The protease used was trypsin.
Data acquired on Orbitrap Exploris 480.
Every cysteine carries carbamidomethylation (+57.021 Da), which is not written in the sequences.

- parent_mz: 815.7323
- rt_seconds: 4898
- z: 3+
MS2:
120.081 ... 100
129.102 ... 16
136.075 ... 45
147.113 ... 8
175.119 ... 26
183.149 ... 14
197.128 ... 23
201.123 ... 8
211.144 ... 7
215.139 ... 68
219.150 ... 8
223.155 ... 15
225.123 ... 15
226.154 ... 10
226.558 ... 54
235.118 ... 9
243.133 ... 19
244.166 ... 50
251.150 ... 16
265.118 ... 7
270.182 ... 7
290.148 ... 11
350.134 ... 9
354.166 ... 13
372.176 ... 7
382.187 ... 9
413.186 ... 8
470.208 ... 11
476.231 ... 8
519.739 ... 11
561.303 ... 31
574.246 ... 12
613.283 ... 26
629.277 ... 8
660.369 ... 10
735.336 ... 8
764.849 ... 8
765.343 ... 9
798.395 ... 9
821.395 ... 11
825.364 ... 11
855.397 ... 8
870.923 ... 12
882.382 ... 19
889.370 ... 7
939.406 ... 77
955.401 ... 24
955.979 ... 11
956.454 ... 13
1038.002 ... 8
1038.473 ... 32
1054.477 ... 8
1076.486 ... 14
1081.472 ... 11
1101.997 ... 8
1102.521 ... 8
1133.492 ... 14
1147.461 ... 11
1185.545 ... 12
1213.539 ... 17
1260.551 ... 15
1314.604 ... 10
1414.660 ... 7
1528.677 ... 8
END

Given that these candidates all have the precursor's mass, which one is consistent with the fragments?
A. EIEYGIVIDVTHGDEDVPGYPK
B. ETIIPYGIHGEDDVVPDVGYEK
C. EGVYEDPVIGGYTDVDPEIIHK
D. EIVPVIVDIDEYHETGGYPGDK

The answer is A. Matching the b and y ions to the spectrum gives 14 for A, 1 for B, 1 for C and 2 for D.

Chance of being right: 99%
Identified fragments:
129.102: y1-H2O
136.075: imm. Y
147.113: y1
215.139: a2
225.123: b2-H2O
226.154: y2-H2O
243.133: b2
244.166: y2
270.182: int. GIV
350.134: int. EYG
354.166: b3-H2O
372.176: b3
561.303: y5
574.246: b5-H2O
660.369: y6
764.849: y14 2+
821.395: y15 2+
870.923: y16 2+
955.979: y18 2+
1076.486: y10
1213.539: y11
1314.604: y12
1528.677: y14